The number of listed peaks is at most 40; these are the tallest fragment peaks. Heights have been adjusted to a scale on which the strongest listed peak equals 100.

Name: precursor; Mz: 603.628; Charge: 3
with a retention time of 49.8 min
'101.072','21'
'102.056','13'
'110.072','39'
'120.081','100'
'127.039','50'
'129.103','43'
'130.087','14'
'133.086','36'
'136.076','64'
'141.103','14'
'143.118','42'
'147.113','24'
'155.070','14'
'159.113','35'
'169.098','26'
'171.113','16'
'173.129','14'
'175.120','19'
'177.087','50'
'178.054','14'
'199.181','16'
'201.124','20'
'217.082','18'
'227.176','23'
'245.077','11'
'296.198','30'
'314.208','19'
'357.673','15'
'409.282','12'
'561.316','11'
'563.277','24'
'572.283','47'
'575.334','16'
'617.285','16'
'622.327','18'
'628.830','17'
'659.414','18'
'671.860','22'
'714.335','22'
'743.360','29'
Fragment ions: 177.087: y2; 575.334: b5; 572.283: b10^2+; 628.830: b11^2+; 743.360: b13^2+; 563.277: b10-H2O^2+; 102.056: imm(E); 110.072: imm(H); 120.081: imm(F)
Rank 1: RLTGFHETSNINDFSA
Conf.: moderate
Could also be: nothing close
Observed mass: 1807.862 Da

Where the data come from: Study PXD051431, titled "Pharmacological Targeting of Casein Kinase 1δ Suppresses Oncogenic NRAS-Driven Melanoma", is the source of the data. Taxonomy: Homo sapiens. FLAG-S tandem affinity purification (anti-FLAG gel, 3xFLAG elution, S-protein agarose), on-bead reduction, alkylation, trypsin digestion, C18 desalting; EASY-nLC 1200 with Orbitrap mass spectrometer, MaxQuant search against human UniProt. Sample details: strain: SK-MEL-103; material: cells; treatment: bait: empty vector (FLAG-S); extract: tandem affinity purification (anti-FLAG then S-protein). Digestion enzyme: trypsin. The spectra come from Q Exactive, and fragmentation was by HCD.